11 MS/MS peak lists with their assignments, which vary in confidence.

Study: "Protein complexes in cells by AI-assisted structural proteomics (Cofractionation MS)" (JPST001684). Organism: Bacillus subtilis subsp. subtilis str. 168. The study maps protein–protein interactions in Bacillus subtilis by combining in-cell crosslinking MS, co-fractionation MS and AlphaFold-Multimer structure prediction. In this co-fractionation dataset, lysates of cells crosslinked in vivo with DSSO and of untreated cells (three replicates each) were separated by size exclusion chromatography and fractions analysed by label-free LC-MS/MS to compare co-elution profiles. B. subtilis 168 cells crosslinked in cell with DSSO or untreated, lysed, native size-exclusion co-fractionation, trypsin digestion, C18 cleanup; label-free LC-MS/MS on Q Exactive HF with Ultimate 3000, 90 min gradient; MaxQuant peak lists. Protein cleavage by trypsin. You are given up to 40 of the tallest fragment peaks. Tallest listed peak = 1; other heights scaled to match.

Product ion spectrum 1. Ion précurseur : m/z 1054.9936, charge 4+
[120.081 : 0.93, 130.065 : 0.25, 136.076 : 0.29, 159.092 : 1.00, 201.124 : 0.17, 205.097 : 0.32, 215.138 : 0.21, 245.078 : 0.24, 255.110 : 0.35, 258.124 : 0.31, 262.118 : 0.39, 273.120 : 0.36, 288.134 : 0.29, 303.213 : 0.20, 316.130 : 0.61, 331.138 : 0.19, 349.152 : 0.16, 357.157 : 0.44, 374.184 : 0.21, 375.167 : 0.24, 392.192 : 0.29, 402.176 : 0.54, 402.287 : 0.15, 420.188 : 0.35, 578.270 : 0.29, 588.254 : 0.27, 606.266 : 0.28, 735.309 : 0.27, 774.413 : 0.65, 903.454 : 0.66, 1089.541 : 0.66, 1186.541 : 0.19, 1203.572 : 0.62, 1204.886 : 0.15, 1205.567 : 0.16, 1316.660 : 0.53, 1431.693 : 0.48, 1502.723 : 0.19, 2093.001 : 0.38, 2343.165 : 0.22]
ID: FGGSAWELDEASGQYYLHLFDVTQADLNWENEEVRK
Confidence in the match: 0.90
Mods: none
Theoretical neutral mass: 4215.9450 Da
Order not fixed by the main ion series: F1-G2, L8-L17, H18-L19, F20-Q24, N31-E33, R35-K36
What each peak is:
[120.081 : 0.93 <immonium F>, 130.065 : 0.25 <none>, 136.076 : 0.29 <immonium Y>, 159.092 : 1.00 <immonium W>, 201.124 : 0.17 <int. VT>, 205.097 : 0.32 <b2>, 215.138 : 0.21 <none>, 245.078 : 0.24 <int. DE>, 255.110 : 0.35 <int. SGQ-H2O>, 258.124 : 0.31 <int. AW>, 262.118 : 0.39 <b3>, 273.120 : 0.36 <int. SGQ>, 288.134 : 0.29 <int. WE-CO>, 303.213 : 0.20 <y2>, 316.130 : 0.61 <int. WE>, 331.138 : 0.19 <b4-H2O>, 349.152 : 0.16 <b4>, 357.157 : 0.44 <none>, 374.184 : 0.21 <none>, 375.167 : 0.24 <none>, 392.192 : 0.29 <a5>, 402.176 : 0.54 <b5-H2O>, 402.287 : 0.15 <y3>, 420.188 : 0.35 <b5>, 578.270 : 0.29 <a6>, 588.254 : 0.27 <b6-H2O>, 606.266 : 0.28 <b6>, 735.309 : 0.27 <b7>, 774.413 : 0.65 <y6>, 903.454 : 0.66 <y7>, 1089.541 : 0.66 <y8>, 1186.541 : 0.19 <y9-NH3>, 1203.572 : 0.62 <y9>, 1204.886 : 0.15 <none>, 1205.567 : 0.16 <none>, 1316.660 : 0.53 <y10>, 1431.693 : 0.48 <y11>, 1502.723 : 0.19 <y12>, 2093.001 : 0.38 <y17>, 2343.165 : 0.22 <y19>]

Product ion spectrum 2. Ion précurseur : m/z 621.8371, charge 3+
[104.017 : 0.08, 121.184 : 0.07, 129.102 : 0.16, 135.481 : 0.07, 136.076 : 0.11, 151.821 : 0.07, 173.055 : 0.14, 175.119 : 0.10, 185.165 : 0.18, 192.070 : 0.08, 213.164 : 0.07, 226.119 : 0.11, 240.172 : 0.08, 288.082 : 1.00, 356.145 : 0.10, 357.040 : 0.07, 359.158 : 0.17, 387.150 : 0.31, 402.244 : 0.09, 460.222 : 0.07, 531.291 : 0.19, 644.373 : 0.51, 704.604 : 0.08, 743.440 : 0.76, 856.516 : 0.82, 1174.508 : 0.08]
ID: no peptide assigned

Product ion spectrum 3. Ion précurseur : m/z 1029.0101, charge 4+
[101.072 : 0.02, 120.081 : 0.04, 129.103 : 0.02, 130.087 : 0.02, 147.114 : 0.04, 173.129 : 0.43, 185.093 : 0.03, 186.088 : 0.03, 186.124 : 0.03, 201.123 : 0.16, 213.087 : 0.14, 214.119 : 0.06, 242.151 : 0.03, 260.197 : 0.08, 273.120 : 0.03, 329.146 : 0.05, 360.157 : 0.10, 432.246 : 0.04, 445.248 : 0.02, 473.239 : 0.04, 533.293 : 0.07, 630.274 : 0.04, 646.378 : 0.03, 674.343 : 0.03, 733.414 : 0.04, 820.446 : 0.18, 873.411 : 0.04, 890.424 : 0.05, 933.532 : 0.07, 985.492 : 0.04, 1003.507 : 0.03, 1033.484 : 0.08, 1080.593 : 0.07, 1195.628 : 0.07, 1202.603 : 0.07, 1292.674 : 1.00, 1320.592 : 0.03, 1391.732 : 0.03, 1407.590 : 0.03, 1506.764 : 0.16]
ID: TVEDNAFLLQAISGVDKMDSTSANVDVPDFLSSLTGDIK
Confidence in the match: 0.90
Mods: none
Theoretical neutral mass: 4112.0147 Da
Order not fixed by the main ion series: T1-V2, E3-A6, F7-L8, Q10-A11, I12-V25, G36-D37
What each peak is:
[101.072 : 0.02 <immonium Q>, 120.081 : 0.04 <immonium F>, 129.103 : 0.02 <y1-H2O>, 130.087 : 0.02 <y1-NH3>, 147.114 : 0.04 <y1>, 173.129 : 0.43 <a2>, 185.093 : 0.03 <int. PD-CO>, 186.088 : 0.03 <int. NA>, 186.124 : 0.03 <int. NV-CO>, 201.123 : 0.16 <b2>, 213.087 : 0.14 <int. PD>, 214.119 : 0.06 <int. NV>, 242.151 : 0.03 <int. LQ>, 260.197 : 0.08 <y2>, 273.120 : 0.03 <int. SAN>, 329.146 : 0.05 <int. NVD>, 360.157 : 0.10 <int. PDF>, 432.246 : 0.04 <y4>, 445.248 : 0.02 <none>, 473.239 : 0.04 <int. PDFL>, 533.293 : 0.07 <y5>, 630.274 : 0.04 <b6>, 646.378 : 0.03 <y6>, 674.343 : 0.03 <none>, 733.414 : 0.04 <y7>, 820.446 : 0.18 <y8>, 873.411 : 0.04 <b8-NH3>, 890.424 : 0.05 <b8>, 933.532 : 0.07 <y9>, 985.492 : 0.04 <b9-H2O>, 1003.507 : 0.03 <b9>, 1033.484 : 0.08 <none>, 1080.593 : 0.07 <y10>, 1195.628 : 0.07 <y11>, 1202.603 : 0.07 <b11>, 1292.674 : 1.00 <y12>, 1320.592 : 0.03 <none>, 1391.732 : 0.03 <y13>, 1407.590 : 0.03 <none>, 1506.764 : 0.16 <y14>]

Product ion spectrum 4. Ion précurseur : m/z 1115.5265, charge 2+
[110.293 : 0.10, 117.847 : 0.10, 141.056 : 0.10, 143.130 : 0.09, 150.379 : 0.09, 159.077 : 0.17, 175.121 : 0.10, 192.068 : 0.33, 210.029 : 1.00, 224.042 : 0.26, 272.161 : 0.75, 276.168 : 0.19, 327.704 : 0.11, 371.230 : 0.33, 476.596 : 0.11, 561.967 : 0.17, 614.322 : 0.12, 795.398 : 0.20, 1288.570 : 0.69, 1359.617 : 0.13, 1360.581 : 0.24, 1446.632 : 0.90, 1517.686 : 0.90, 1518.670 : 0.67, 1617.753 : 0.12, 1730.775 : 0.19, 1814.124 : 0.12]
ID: unknown

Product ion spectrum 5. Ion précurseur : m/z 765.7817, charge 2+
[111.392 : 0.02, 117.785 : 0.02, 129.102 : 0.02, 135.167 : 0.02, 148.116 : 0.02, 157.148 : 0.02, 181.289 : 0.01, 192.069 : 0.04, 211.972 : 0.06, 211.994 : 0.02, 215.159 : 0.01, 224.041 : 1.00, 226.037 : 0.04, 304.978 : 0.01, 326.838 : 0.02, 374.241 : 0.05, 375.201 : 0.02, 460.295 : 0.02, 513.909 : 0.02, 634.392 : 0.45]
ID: unassigned

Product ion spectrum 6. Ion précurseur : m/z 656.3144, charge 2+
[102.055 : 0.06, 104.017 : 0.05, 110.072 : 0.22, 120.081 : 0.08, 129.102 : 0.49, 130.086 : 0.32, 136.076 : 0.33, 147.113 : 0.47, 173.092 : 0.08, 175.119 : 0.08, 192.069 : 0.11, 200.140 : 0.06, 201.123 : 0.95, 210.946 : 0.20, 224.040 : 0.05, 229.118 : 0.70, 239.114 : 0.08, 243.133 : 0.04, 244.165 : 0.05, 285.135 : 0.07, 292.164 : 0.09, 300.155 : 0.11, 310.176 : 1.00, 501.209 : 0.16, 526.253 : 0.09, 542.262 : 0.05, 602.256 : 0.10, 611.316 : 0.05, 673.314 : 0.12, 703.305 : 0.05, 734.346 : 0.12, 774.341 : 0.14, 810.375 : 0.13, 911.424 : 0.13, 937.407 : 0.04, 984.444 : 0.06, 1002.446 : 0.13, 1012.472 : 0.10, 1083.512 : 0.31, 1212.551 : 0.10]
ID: unassigned

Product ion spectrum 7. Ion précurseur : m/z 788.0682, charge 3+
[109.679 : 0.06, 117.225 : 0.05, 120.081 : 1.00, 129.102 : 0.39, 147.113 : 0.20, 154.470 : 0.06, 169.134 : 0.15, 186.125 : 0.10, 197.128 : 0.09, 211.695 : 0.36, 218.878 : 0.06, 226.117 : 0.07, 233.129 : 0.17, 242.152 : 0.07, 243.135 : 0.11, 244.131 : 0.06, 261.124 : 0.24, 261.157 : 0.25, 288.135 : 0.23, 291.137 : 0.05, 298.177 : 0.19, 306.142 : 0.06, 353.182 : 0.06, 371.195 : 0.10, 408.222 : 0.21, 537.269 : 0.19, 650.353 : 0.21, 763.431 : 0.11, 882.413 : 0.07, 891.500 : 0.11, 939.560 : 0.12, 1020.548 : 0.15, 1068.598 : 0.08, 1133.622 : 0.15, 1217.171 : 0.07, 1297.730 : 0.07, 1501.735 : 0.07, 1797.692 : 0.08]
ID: GKSDFSLFSPYLEQLIEFNK
Confidence in the match: 0.99
Mods: none
Theoretical neutral mass: 2361.1893 Da
Order not fixed by the main ion series: G1-K2, S3-Y11
What each peak is:
[109.679 : 0.06 <none>, 117.225 : 0.05 <none>, 120.081 : 1.00 <immonium F>, 129.102 : 0.39 <y1-H2O>, 147.113 : 0.20 <y1>, 154.470 : 0.06 <none>, 169.134 : 0.15 <none>, 186.125 : 0.10 <b2>, 197.128 : 0.09 <none>, 211.695 : 0.36 <none>, 218.878 : 0.06 <none>, 226.117 : 0.07 <none>, 233.129 : 0.17 <int. PY-CO>, 242.152 : 0.07 <int. QL>, 243.135 : 0.11 <int. LE>, 244.131 : 0.06 <y2-NH3>, 261.124 : 0.24 <int. PY>, 261.157 : 0.25 <y2>, 288.135 : 0.23 <none>, 291.137 : 0.05 <none>, 298.177 : 0.19 <none>, 306.142 : 0.06 <none>, 353.182 : 0.06 <int. LEQ-H2O>, 371.195 : 0.10 <int. LEQ>, 408.222 : 0.21 <y3>, 537.269 : 0.19 <y4>, 650.353 : 0.21 <y5>, 763.431 : 0.11 <y6>, 882.413 : 0.07 <none>, 891.500 : 0.11 <y7>, 939.560 : 0.12 <none>, 1020.548 : 0.15 <y8>, 1068.598 : 0.08 <none>, 1133.622 : 0.15 <y9>, 1217.171 : 0.07 <none>, 1297.730 : 0.07 <none>, 1501.735 : 0.07 <none>, 1797.692 : 0.08 <none>]

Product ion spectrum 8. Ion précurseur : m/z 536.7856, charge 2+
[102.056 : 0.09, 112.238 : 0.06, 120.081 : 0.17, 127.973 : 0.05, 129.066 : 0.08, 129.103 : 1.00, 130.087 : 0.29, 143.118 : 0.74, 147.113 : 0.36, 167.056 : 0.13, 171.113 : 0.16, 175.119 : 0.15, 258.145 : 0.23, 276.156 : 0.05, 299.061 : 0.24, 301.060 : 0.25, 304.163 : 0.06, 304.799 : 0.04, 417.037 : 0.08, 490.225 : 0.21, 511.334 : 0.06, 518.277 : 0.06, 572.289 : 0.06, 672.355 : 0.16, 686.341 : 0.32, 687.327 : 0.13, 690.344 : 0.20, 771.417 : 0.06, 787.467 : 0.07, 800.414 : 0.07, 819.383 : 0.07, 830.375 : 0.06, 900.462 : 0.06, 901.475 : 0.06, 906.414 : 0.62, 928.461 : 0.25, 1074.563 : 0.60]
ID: unassigned

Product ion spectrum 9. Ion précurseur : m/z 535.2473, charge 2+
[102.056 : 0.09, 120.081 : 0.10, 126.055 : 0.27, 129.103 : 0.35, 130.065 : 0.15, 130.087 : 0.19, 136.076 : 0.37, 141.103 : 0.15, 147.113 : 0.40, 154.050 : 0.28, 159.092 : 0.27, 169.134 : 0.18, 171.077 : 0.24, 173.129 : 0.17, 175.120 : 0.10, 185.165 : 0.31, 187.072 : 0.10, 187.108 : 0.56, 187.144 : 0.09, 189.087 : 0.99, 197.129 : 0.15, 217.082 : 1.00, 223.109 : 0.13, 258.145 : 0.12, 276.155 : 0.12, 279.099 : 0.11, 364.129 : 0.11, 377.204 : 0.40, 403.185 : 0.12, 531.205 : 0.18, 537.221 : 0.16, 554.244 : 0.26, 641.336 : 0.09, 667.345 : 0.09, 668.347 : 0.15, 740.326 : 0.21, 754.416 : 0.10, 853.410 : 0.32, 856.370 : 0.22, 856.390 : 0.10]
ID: no reliable match

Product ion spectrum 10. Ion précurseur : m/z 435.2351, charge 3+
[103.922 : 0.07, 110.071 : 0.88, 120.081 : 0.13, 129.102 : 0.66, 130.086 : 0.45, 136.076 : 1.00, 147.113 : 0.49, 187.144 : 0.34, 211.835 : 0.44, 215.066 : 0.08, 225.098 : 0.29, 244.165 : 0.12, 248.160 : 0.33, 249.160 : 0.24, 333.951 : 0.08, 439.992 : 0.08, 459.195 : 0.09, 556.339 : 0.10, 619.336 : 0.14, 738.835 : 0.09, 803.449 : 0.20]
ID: unknown

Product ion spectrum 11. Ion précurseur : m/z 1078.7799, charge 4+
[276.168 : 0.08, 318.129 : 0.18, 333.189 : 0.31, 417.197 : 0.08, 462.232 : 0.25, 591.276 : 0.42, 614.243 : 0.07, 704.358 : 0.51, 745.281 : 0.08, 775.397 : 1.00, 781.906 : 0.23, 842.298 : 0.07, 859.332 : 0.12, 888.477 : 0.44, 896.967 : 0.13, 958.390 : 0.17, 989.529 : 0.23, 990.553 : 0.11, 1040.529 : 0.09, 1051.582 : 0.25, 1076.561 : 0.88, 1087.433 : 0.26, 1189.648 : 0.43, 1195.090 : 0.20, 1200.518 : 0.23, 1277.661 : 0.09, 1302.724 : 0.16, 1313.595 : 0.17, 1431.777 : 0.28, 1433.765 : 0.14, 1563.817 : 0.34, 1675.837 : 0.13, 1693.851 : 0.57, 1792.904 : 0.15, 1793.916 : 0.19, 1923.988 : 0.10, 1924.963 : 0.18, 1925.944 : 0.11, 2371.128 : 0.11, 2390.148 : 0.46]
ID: TTDVTGIIHLPEGVEMVMPGDNTEMNVELISTIAIEEGTR
Confidence in the match: 0.99
Mods: none
Theoretical neutral mass: 4311.0960 Da
Order not fixed by the main ion series: T1-D3, T5-L10, P11-E12, G13-V14, P19-V27, T39-R40
What each peak is:
[276.168 : 0.08 <y2>, 318.129 : 0.18 <b3>, 333.189 : 0.31 <y3>, 417.197 : 0.08 <b4>, 462.232 : 0.25 <y4>, 591.276 : 0.42 <y5>, 614.243 : 0.07 <int. PGDNTE>, 704.358 : 0.51 <y6>, 745.281 : 0.08 <none>, 775.397 : 1.00 <y7>, 781.906 : 0.23 <b15 2+>, 842.298 : 0.07 <none>, 859.332 : 0.12 <none>, 888.477 : 0.44 <y8>, 896.967 : 0.13 <b17 2+>, 958.390 : 0.17 <none>, 989.529 : 0.23 <y9>, 990.553 : 0.11 <none>, 1040.529 : 0.09 <none>, 1051.582 : 0.25 <b10>, 1076.561 : 0.88 <y10>, 1087.433 : 0.26 <none>, 1189.648 : 0.43 <y11>, 1195.090 : 0.20 <y22 2+>, 1200.518 : 0.23 <none>, 1277.661 : 0.09 <b12>, 1302.724 : 0.16 <y12>, 1313.595 : 0.17 <none>, 1431.777 : 0.28 <y13>, 1433.765 : 0.14 <b14>, 1563.817 : 0.34 <none>, 1675.837 : 0.13 <b16-H2O>, 1693.851 : 0.57 <b16>, 1792.904 : 0.15 <b17>, 1793.916 : 0.19 <b17 M+1>, 1923.988 : 0.10 <b18>, 1924.963 : 0.18 <none>, 1925.944 : 0.11 <b36 2+>, 2371.128 : 0.11 <y22-H2O>, 2390.148 : 0.46 <b23-H2O>]